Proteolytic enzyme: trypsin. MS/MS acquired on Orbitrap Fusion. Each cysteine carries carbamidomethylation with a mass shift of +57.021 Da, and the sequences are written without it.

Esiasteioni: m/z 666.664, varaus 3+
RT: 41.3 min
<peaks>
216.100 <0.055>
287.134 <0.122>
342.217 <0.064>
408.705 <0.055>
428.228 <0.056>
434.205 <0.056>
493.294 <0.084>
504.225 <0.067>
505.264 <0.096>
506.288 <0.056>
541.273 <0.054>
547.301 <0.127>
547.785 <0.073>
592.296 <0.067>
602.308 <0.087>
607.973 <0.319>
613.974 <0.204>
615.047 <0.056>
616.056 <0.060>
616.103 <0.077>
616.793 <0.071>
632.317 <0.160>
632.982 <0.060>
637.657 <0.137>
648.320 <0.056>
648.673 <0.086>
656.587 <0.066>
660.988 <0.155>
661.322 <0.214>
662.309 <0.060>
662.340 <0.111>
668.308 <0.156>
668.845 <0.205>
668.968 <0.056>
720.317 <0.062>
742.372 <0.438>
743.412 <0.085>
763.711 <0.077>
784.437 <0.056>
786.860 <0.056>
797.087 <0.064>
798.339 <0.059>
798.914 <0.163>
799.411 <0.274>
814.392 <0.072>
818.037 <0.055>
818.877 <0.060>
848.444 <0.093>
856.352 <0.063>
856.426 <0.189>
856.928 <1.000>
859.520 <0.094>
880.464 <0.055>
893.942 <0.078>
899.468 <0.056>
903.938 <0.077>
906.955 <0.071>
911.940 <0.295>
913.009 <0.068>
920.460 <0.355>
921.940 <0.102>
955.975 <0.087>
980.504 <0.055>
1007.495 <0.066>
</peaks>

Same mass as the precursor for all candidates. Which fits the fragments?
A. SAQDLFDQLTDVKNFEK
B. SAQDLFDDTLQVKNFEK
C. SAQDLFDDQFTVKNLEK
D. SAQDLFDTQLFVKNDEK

Select A (SAQDLFDQLTDVKNFEK). Ion matches (b and y): 10 for A, 8 for B, 8 for C and 8 for D.

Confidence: 99%
Ion assignments: 287.13 [b3]; 547.30 [y9++]; 613.97 [y15+++]; 660.99 [p-NH3+++]; 661.32 [p-NH3+++ isotope]; 662.31 [b6]; 668.85 [y11++]; 742.37 [y12++]; 798.91 [y13++]; 799.41 [y13++ isotope]; 856.43 [y14++]; 911.94 [y15-NH3++]; 920.46 [y15++]; 955.98 [y16++]; 980.50 [y8]